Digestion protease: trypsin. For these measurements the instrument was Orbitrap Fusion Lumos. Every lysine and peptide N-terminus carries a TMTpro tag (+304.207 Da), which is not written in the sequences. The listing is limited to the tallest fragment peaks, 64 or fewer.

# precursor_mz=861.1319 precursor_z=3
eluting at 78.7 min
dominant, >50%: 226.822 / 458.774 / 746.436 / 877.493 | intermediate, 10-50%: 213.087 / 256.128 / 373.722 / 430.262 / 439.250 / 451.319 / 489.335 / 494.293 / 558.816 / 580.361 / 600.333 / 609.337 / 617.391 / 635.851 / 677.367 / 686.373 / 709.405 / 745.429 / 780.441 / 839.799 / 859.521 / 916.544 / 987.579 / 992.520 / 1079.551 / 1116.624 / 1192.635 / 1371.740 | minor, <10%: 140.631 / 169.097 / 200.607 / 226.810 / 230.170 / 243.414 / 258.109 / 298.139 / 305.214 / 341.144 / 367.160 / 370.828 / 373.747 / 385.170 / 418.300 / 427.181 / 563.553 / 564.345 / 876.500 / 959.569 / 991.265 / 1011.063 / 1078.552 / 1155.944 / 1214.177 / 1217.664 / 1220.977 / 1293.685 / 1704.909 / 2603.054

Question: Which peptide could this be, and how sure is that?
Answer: LAQELGAETATLSDPAEEK
Confidence: 0.99

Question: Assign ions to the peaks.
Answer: 169.10 -> internal PA, 213.09 -> internal DP, 258.11 -> internal QE, 298.14 -> internal PAE, 305.21 -> cleaved tag, 418.30 -> b1, 427.18 -> internal PAEE, 439.25 -> y5++, 451.32 -> y1, 489.34 -> b2, 580.36 -> y2, 617.39 -> b3, 709.41 -> y3, 746.44 -> b4, 780.44 -> y4, 859.52 -> b5, 877.49 -> y5, 916.54 -> b6, 987.58 -> b7, 992.52 -> y6, 1079.55 -> y7, 1116.62 -> b8, 1192.64 -> y8, 1217.66 -> b9, 1293.69 -> y9, 1371.74 -> b11-H2O, 1704.91 -> b14